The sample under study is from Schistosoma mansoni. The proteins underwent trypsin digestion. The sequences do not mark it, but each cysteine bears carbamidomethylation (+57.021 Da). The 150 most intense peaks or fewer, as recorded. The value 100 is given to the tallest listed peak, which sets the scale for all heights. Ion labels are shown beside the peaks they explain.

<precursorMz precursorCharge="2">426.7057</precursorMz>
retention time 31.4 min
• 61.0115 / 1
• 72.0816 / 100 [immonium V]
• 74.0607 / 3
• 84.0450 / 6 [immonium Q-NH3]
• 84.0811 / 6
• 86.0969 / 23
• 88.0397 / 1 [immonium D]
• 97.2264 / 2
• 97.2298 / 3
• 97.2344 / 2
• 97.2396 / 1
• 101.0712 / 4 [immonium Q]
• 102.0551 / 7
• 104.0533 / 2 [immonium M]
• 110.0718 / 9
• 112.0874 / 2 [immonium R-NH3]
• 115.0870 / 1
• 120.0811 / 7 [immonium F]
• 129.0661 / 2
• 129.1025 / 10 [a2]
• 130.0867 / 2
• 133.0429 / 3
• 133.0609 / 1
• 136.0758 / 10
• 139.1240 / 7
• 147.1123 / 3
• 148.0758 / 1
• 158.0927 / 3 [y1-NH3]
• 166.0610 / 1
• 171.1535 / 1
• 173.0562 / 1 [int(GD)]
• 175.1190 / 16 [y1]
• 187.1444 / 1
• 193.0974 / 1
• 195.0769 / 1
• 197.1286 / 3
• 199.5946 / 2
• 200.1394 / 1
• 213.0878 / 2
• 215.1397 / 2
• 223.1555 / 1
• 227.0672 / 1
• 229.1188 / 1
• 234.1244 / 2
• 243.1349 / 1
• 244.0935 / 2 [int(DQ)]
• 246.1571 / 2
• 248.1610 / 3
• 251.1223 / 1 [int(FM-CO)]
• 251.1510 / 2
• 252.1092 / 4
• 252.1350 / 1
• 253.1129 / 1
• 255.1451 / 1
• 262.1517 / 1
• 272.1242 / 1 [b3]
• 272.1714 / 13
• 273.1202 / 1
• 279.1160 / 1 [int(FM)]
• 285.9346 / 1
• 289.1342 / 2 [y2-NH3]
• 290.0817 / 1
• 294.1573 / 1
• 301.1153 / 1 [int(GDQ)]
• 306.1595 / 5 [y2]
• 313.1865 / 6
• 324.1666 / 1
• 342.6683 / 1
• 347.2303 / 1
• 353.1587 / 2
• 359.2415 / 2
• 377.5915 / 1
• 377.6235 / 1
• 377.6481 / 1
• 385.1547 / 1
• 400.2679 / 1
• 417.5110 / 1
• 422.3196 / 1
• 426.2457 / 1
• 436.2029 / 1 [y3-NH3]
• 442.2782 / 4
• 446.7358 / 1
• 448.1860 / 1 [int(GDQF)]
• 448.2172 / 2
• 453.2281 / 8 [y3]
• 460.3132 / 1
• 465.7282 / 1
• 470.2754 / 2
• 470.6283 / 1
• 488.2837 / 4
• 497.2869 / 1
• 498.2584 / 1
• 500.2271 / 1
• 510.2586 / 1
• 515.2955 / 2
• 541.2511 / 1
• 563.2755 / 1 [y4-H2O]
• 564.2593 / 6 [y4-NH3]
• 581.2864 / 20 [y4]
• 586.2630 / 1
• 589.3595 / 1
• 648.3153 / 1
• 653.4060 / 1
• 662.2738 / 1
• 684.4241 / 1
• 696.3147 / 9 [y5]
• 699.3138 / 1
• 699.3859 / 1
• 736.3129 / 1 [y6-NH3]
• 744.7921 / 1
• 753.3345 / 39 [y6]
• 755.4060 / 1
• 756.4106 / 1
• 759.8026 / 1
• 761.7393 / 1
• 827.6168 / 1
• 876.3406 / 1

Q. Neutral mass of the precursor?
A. The neutral mass is 851.397 Da, from (m/z − 1.00728) × 2.

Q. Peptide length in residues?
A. 7 residues.

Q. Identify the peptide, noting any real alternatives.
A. VGDQFMR, 0.99

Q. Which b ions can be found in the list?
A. b3.